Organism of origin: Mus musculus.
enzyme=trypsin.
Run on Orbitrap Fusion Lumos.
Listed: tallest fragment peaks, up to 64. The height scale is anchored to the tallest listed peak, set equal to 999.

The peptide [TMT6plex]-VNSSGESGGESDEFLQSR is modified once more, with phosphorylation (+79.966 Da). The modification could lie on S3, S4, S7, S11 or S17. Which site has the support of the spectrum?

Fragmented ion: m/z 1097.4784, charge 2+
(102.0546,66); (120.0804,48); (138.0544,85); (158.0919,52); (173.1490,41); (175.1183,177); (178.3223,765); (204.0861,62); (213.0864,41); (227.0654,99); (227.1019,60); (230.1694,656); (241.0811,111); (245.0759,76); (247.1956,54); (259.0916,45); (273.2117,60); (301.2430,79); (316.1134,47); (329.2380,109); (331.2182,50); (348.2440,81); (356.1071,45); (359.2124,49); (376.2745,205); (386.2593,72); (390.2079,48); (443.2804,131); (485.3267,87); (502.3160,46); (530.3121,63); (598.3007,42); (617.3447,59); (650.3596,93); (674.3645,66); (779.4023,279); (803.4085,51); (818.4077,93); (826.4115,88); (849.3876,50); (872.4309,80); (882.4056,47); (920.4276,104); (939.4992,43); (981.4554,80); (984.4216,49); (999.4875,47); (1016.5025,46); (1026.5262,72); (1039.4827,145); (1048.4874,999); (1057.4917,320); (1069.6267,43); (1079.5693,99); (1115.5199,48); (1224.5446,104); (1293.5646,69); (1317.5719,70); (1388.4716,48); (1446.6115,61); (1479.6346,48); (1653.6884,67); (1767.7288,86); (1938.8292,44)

The site is S7: [TMT6plex]-VNSSGES[Phospho]GGESDEFLQSR. The site that agrees with b4 at 617.3447, b5 at 674.3645 and b6 at 803.4085 is S7 and not S4. It is S7, and not S3, that fits b3 at 530.3121, b4 at 617.3447 and b5 at 674.3645. S7 accounts for y8 at 981.4554 and y11 at 1224.5446, which S11 cannot do.

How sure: very high, 99%
Peak annotations: 102.05 (immonium E), 120.08 (immonium F), 158.09 (y1-NH3), 175.12 (y1), 227.07 (int(DE-H2O)), 230.17 (tag ion), 245.08 (int(DE)), 301.24 (a1), 329.24 (b1), 390.21 (y3), 443.28 (b2), 502.32 (a3), 530.31 (b3), 617.34 (b4), 650.36 (y5), 674.36 (b5), 779.40 (y6), 803.41 (b6), 872.43 (b7-H3PO4), 981.46 (y8), 1048.49 (prec-H3PO4^2), 1115.52 (b10-H3PO4), 1224.54 (y11), 1293.56 (y12-H3PO4), 1317.57 (b12-H3PO4), 1446.61 (b13-H3PO4), 1479.63 (y14-H3PO4), 1653.69 (y16-H3PO4), 1767.73 (y17-H3PO4)